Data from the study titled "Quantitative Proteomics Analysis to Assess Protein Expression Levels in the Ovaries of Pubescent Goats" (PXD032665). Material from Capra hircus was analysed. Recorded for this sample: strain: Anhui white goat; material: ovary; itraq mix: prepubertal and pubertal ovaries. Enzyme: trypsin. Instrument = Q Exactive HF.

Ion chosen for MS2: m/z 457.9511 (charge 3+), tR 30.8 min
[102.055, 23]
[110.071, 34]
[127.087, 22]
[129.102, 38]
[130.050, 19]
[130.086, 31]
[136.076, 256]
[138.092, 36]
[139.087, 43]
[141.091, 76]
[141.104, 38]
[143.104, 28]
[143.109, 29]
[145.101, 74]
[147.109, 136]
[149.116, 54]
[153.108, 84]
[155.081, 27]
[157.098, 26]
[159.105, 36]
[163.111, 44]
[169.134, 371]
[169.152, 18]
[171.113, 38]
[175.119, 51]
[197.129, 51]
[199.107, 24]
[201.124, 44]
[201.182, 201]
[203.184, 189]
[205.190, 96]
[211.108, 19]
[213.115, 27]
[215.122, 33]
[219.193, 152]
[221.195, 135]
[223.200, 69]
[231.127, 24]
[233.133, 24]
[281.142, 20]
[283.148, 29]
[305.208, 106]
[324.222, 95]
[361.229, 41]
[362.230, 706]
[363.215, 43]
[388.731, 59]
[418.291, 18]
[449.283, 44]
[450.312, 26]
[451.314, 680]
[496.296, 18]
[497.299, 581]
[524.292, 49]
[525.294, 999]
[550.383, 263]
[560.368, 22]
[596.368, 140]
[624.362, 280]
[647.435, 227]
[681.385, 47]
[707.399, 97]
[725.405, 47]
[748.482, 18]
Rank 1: (itraq8)-GYVTPVK(itraq8)
Estimated probability: 99%
PTMs: an iTRAQ 8-plex tag on the N-terminus and an iTRAQ 8-plex tag on K7; Precursor error: -5.0 ppm; Intensity explained: 67%; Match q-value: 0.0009; Order taken from the database: none
Fragment matches: 136.076 (Y immonium) | 169.134 (PV-CO internal) | 171.113 (TP-CO internal) | 197.129 (PV internal) | 199.107 (TP internal) | 305.208 (intact tag) | 324.222 (y3^2) | 362.230 (b1) | 451.314 (y1) | 497.299 (a2) | 525.294 (b2) | 550.383 (y2) | 596.368 (a3) | 624.362 (b3) | 647.435 (y3) | 707.399 (b4-H2O) | 725.405 (b4) | 748.482 (y4)